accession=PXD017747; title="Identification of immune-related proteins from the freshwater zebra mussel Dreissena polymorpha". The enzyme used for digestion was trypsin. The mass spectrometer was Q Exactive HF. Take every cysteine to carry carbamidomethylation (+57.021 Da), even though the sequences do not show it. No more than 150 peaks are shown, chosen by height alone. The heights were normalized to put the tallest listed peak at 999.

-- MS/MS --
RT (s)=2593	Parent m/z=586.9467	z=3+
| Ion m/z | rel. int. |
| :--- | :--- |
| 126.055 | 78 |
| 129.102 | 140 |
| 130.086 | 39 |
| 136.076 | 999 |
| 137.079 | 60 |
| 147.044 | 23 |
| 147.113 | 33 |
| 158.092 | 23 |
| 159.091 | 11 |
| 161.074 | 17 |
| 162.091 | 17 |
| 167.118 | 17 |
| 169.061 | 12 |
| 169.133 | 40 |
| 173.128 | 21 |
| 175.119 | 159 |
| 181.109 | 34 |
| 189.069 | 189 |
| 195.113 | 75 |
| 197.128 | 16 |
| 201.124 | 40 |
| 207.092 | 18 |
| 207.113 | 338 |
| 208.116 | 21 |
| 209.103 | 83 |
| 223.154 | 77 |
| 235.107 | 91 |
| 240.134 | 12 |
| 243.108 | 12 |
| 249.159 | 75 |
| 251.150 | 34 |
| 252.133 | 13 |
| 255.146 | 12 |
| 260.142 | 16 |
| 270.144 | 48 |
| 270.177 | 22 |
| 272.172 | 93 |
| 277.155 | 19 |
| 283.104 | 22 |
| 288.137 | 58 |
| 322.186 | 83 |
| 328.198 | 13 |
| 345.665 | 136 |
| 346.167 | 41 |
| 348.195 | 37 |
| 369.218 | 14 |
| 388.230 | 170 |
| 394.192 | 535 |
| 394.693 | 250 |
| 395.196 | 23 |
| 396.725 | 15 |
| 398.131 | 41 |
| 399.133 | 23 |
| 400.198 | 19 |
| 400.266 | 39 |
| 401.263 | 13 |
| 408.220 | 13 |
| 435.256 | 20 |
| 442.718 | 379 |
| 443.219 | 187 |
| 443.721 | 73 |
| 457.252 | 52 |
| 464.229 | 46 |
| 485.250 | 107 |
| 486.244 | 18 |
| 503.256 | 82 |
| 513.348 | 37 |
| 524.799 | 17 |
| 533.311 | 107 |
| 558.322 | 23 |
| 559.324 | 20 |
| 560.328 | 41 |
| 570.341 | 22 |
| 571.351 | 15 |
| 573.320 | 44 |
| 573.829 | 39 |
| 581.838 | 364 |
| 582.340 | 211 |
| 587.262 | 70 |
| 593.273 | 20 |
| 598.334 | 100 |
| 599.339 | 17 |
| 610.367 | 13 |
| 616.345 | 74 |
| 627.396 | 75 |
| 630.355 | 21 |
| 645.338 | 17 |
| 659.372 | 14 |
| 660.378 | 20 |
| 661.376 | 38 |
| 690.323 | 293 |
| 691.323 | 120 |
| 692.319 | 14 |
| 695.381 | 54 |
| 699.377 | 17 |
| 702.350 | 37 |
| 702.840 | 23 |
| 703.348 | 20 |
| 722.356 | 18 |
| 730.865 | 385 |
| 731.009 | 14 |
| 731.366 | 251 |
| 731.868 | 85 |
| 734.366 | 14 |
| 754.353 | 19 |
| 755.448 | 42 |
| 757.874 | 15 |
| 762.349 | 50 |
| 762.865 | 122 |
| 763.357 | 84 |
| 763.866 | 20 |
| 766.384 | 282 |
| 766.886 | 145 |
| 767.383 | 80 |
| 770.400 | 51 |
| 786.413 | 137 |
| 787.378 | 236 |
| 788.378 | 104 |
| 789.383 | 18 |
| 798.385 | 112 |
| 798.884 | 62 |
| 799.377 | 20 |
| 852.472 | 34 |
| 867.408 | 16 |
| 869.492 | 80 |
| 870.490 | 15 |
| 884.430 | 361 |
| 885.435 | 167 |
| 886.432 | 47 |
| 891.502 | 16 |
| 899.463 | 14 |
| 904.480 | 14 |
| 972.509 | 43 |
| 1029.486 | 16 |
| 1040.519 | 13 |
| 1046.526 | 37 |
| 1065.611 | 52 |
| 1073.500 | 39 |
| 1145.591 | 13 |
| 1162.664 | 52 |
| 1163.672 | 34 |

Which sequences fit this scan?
{"YAGNSRFEAM(ox)IDNVR": 0.99}

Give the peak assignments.
136.076,imm Y
137.079,imm Y iso1
158.092,y1-17
175.119,y1
207.113,a2
208.116,a2 iso1
235.107,b2
243.108,int. AGN
252.133,y4^2
388.230,y3
485.250,y4-18
503.256,y4
598.334,y5-18
599.339,y5-18 iso1
616.345,y5
699.377,y6-64
730.865,y13-64^2
731.366,y13-64^2 iso1
731.868,y13-64^2 iso2
734.366,y12^2
754.353,y13-17^2
762.865,y13^2
766.384,y14-64^2
766.886,y14-64^2 iso1
767.383,y14-64^2 iso2
798.385,y14^2
798.884,y14^2 iso1
899.463,y8-64
1046.526,y9-64

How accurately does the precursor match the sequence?
The m/z should be 586.9458 in theory, so the error is +1.6 ppm.

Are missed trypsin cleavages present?
The chain stayed uncut after R6, which makes 1.

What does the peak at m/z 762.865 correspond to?
Ion y13^2 is the peak at m/z 762.865: the last 13 residues (GNSRFEAMIDNVR), charge 2+.